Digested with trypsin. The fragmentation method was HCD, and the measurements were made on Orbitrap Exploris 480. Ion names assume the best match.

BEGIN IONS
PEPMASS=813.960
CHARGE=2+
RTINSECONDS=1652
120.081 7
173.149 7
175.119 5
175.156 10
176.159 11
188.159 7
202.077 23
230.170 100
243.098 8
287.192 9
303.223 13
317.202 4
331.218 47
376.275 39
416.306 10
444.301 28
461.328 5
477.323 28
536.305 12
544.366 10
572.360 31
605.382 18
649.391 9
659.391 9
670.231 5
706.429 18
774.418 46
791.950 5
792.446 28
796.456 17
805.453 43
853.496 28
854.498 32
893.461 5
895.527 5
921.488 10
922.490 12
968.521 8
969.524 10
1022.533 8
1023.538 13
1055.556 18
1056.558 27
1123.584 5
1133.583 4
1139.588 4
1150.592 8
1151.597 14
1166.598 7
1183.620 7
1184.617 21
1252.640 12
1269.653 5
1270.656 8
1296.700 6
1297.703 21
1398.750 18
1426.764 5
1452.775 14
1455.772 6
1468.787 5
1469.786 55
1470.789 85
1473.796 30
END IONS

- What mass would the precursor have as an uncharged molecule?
  With 1.00728 as the proton mass, (m/z − 1.00728) × 2 = 1625.905 Da.

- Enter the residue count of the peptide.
  Residues: 10.

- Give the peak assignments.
  y1 +K[+229.1629] = 376.275 | y2 +T = 477.323 | y3 +Q = 605.382 | y4 +T = 706.429 | y5 +F = 853.496 | y6 +D = 968.521 | y7 +S = 1055.556 | y8 +Q = 1183.620 | y9 +L = 1296.700 | b1 +[+229.1629]-T = 331.218 | b2 +L = 444.301 | b3 +Q = 572.360 | b4 +S = 659.391 | b5 +D = 774.418 | b6 +F = 921.488 | b7 +T = 1022.533 | b8 +Q = 1150.592 | y8-NH3 = 1166.598 | a1 = 303.223 | a2 = 416.306 | a3 = 544.366 | F immonium = 120.081 | intact tag = 230.170

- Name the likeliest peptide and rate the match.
  #1 [+229.1629]-TLQSDFTQTK[+229.1629] (prob. 99%)

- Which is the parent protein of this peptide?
  Outer membrane lipoprotein carrier protein LolA (EU348_12885, A0A411DNT0, Chryseobacterium indologenes), residues 45 to 54 (shared; other genes: 1).

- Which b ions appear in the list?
  b1, b2, b3, b4, b5, b6, b7 and b8.

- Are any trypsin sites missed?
  The peptide contains none.

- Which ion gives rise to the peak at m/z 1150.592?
  The ion at m/z 1150.592 is b8, corresponding to the first 8 residues (TLQSDFTQ), charge 1+.